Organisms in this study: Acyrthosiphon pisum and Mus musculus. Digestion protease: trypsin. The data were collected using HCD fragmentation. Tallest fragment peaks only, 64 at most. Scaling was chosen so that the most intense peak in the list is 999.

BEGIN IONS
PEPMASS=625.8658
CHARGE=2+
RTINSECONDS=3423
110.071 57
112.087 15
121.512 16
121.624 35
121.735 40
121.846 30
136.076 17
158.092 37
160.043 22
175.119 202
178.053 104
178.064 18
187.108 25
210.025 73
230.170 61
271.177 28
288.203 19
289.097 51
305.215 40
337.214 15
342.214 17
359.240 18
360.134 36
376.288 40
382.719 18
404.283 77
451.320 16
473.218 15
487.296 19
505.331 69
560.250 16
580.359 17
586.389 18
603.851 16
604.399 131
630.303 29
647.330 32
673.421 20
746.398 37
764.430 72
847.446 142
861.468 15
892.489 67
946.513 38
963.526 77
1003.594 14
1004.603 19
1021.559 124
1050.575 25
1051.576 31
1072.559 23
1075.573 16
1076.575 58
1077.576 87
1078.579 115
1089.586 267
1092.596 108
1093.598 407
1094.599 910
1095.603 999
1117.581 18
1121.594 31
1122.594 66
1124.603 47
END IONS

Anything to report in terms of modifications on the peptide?
Yep: a TMTpro tag on the N-terminus and carbamidomethylation on C4.

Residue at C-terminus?
Arginine (R).

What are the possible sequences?
(tmtpro)-VTVC(cam)QALR (0.99)

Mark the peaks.
y1 175.119
y7 847.446
b3 604.399
b6 963.526
b1 404.283
b4 764.430
b2 505.331
b5 892.489
cleaved tag 305.215
a1 376.288
y1-NH3 158.092
y6 746.398
int C(cam)QA 360.134
y5 647.330
y5-NH3 630.303
y2-NH3 271.177
y4 487.296
y2 288.203
y3 359.240
b3-H2O 586.389
y3-NH3 342.214
immonium R-NH3 112.087
int C(cam)QAL 473.218

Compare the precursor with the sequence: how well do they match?
Error in ppm: +2.6 (calculated m/z 625.8641).

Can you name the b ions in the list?
b1, b2, b3, b4, b5 and b6.

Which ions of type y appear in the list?
y1, y2, y3, y4, y5, y6 and y7.